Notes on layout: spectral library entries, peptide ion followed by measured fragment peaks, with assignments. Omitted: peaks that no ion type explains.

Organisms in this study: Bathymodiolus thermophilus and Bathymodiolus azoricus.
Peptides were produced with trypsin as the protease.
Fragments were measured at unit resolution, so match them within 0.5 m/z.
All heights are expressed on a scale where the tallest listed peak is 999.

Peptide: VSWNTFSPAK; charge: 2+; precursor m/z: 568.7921
-----
• 187.03 (48) b2
• 315.22 (206) y3
• 355.08 (69) b3-H2O
• 402.33 (304) y4
• 475.78 (363) y8++
• 487.18 (54) b4
• 549.35 (210) y5
• 559.77 (999) precursor-H2O++
• 650.34 (134) y6
• 717.26 (123) b6-H2O
• 735.31 (165) b6
• 764.44 (215) y7
• 804.36 (56) b7-H2O
• 822.40 (50) b7
• 932.52 (28) y8-H2O
• 933.46 (36) y8-NH3
• 950.46 (320) y8
• 951.49 (46) y8 M+1
• 990.58 (31) b9
• 1037.51 (62) y9
-----
Assignment confidence: very high, 99%

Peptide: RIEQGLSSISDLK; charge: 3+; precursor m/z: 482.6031
-----
• 260.22 (133) y2
• 349.28 (219) b6++
• 375.39 (191) y3 or y7++
• 392.81 (234) b7++
• 436.32 (93) b8++
• 444.41 (85) y4-H2O
• 462.22 (307) y4
• 527.27 (98) b4
• 536.43 (128) b10++
• 575.31 (172) y5
• 584.20 (999) b5
• 593.92 (81) b11++
• 662.50 (87) y6
• 697.53 (172) b6
• 749.43 (414) y7
-----
Assignment confidence: very high, 99%

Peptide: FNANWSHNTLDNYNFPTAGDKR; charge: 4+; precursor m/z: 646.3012
-----
• 262.16 (68) b2
• 303.34 (70) y2
• 373.01 (47) y7++
• 576.10 (81) y15+++ or y10-H2O++
• 593.49 (59) b10++
• 744.61 (96) y7
• 751.06 (290) y19+++
• 756.18 (83) y13++
• 768.61 (242) y20-H2O+++
• 774.71 (999) y20+++
• 789.53 (75) b13++
• 812.80 (202) y21+++
• 1140.71 (51) b20++
-----
Assignment confidence: very high, 99%

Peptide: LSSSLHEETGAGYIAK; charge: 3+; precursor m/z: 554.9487
-----
• 390.71 (47) y8++
• 482.47 (226) y14-H2O+++
• 622.39 (42) y6
• 679.48 (61) y7
• 688.62 (60) y13++
• 723.22 (131) b14++ or y14-H2O++
• 732.21 (999) y14++
• 775.65 (366) y15++
• 780.46 (190) y8
-----
Assignment confidence: very high, 99%

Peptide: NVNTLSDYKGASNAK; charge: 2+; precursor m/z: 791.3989
-----
• 411.30 (66) b4-H2O
• 419.32 (152) y4
• 429.30 (79) b4
• 490.30 (74) y5
• 524.29 (120) b5-H2O
• 525.35 (121) b5-NH3
• 542.28 (104) b5
• 547.35 (372) y6
• 548.33 (76) y6 M+1
• 628.00 (119) y12++
• 685.11 (999) y13++
• 726.40 (105) b7-H2O
• 734.29 (100) y14++
• 744.32 (136) b7
• 838.45 (576) y8
• 839.48 (168) y8 M+1
• 890.47 (104) b8-NH3
• 907.41 (56) b8
• 953.48 (235) y9
• 954.52 (66) y9 M+1
• 1022.45 (100) y10-H2O
• 1023.59 (62) y10-H2O M+1
• 1040.50 (804) y10
• 1041.54 (312) y10 M+1
• 1153.56 (261) y11
• 1154.57 (78) y11 M+1
• 1163.54 (119) b11
• 1254.61 (184) y12
• 1255.74 (64) y12 M+1
• 1368.68 (207) y13
• 1369.70 (96) y13 M+1
-----
Assignment confidence: very high, 99%